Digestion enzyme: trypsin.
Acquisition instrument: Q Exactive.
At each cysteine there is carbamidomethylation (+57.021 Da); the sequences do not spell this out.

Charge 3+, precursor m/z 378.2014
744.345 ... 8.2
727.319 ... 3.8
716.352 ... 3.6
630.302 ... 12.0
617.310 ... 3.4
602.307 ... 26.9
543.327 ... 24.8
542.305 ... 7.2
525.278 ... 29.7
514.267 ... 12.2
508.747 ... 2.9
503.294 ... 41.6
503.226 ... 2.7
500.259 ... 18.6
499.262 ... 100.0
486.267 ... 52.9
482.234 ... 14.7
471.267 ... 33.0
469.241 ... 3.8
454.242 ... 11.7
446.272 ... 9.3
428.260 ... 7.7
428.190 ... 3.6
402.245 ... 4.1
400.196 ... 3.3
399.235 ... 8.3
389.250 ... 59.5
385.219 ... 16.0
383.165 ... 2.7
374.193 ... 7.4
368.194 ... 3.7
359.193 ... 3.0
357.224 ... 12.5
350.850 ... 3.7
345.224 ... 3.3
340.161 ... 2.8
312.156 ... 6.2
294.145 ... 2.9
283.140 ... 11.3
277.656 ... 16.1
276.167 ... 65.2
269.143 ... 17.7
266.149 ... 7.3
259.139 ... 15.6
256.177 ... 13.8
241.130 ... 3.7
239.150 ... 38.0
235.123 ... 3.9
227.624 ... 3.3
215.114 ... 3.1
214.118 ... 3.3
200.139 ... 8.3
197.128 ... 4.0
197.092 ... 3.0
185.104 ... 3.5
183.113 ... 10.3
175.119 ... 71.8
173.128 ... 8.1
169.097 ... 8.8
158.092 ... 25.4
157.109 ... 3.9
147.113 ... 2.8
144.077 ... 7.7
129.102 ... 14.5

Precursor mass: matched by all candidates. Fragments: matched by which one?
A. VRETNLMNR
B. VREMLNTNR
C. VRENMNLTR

C, i.e. VRENMNLTR.

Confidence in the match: 99%
Interpreted peaks: y1 +R at 175.119, y2 +T at 276.167, y3 +L at 389.250, y4 +N at 503.294, b2 +VR at 256.177, b3 +E at 385.219, b4 +N at 499.262, b5 +M at 630.302, b6 +N at 744.345, y1-H2O at 157.109, y1-NH3 at 158.092, y2-NH3 at 259.139, y4-NH3 at 486.267, y5-NH3 at 617.310, y8-NH3 2+ at 508.747, b2-NH3 at 239.150, b3-NH3 at 368.194, b4-NH3 at 482.234, b4-H2O 2+ at 241.130, b6-NH3 at 727.319, a3 at 357.224, a4 at 471.267, a5 at 602.307, a6 at 716.352, int REN at 400.196